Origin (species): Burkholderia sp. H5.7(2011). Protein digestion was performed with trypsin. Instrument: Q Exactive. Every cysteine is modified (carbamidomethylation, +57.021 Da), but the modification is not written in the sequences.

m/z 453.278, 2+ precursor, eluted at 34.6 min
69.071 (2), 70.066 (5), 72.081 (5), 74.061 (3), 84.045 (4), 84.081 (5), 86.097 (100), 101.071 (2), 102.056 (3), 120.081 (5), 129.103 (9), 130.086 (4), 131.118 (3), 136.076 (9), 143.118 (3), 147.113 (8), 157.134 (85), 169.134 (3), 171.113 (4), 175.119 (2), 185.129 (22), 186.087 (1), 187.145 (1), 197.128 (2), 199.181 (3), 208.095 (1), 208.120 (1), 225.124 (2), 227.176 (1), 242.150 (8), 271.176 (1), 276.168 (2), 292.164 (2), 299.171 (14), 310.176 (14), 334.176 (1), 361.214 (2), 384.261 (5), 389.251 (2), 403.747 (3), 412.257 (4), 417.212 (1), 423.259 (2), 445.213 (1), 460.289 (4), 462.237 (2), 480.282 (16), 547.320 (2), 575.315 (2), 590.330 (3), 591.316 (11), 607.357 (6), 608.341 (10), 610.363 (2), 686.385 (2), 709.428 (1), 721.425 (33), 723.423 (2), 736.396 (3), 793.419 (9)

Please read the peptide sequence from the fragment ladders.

The precursor ion at m/z 453.278 carries charge 2+, so its neutral mass is 904.541 Da.

Here is the y series, read from the C-terminus and starting from water plus a proton (19.018):
y1 147.113: +128.095 = K
y2 310.176: +163.063 = Y
y3 423.259: +113.083 = L/I
y4 480.282: +57.023 = G
y5 608.341: +128.059 = Q
y6 721.425: +113.084 = L/I
Remainder from the last y ion to MH+: 184.12 = perhaps A + L/I (order unknown)

These steps get as far as (184.12 Da)LQGLYK, leaving the gaps open. L is written for L/I.

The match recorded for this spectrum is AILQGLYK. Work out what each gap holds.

AI weighs 184.121, for the gap of 184.12.
The whole peptide comes to 904.538 Da, against 904.541 measured.

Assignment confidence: near certain, 99%
Explained peaks:
mz,ion
84.045,imm. Q-NH3
84.081,imm. K-NH3
86.097,imm. L/I
101.071,imm. Q
129.103,y1-H2O
130.086,y1-NH3
136.076,imm. Y
147.113,y1
157.134,a2
185.129,b2
186.087,internal QG
199.181,internal IL-CO
227.176,internal IL
242.150,internal LQ
292.164,y2-H2O
299.171,internal LQG
310.176,y2
334.176,internal GLY
361.214,y6++
412.257,internal ILQG
423.259,y3
462.237,internal QGLY
480.282,y4
591.316,y5-NH3
608.341,y5
721.425,y6
Probably co-isolated: LGEFALTR, charge 2, m/z 453.76; its peaks: b2 171.113, y1 175.119, y2 276.168, y3 389.251, y4 460.289, y5 607.357, y6 736.396, y7 793.419